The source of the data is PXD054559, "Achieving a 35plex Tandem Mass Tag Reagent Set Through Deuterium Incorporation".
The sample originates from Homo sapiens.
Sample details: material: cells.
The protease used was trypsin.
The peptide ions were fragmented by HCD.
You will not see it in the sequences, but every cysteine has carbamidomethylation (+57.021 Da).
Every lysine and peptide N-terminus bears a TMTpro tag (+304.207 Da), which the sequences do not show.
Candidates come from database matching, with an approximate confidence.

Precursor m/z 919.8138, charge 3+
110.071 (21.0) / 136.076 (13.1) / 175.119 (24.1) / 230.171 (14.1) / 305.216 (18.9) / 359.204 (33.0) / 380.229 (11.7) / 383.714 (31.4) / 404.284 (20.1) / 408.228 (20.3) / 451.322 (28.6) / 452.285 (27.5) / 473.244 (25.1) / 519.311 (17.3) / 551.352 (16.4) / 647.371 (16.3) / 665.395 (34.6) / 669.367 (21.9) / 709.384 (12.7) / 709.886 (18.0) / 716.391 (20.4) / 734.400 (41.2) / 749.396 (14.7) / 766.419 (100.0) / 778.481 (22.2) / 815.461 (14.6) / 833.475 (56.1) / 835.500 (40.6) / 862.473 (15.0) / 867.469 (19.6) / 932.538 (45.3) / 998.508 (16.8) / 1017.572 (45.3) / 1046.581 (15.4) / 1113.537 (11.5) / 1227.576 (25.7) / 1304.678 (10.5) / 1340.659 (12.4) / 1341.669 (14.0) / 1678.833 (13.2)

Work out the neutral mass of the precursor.
Mass (neutral) 2756.420 Da, computed as (m/z − 1.00728) × 3.

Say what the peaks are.
y_1 +R	175.119
y_3 +PS	359.204
y_4 +N	473.244
y_6 +PV	669.367
y_7 +P	766.419
y_7(2+)	383.714
y_8 +T	867.469
y_9 +M	998.508
y_10 +D	1113.537
y_11 +N	1227.576
y_12 +L	1340.659
b_1 +V	404.284
b_2 +D	519.311
b_3 +Q	647.371
b_4 +S	734.400
b_5 +V	833.475
b_6 +V	932.538
b_7 +N	1046.581
b_10 +SGN	1304.678
y_7-NH3	749.396
b_4-H2O	716.391
b_5-H2O	815.461
intact tag	305.216
y_12 13C	1341.669

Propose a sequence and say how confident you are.
1. VDQSVVNSGNLLNDMTPPVNPSR (secure, 99%)